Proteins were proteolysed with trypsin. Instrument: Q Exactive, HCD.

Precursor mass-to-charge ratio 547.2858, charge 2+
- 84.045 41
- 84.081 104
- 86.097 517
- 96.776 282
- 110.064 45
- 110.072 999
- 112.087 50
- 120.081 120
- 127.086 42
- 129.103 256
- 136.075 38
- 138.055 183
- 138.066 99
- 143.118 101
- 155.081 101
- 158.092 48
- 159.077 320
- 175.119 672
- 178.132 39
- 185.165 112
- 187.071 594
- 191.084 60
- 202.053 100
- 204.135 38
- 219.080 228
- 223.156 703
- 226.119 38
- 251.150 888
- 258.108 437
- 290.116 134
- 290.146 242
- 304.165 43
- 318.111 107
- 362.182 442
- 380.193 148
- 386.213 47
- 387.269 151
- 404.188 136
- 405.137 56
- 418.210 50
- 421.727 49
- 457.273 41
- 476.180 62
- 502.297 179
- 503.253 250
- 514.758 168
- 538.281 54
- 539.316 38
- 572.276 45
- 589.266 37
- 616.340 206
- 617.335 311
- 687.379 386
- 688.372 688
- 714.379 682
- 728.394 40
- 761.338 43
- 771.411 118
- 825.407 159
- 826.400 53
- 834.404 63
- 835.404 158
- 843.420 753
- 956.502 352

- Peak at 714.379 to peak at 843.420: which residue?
  The peaks are 129.041 apart, matching glutamate (E) with residue mass 129.043.

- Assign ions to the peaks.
  84.045 immonium E-18; 86.097 immonium L/I; 110.072 immonium H; 112.087 immonium R-17; 158.092 y1-17; 175.119 y1; 223.156 a2; 251.150 b2; 362.182 b3-18; 380.193 b3; 387.269 y3; 502.297 y4; 538.281 p-18^2+; 714.379 y6; 825.407 y7-18; 826.400 y7-17; 843.420 y7; 956.502 y8

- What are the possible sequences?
  HLEPDDLVR - very high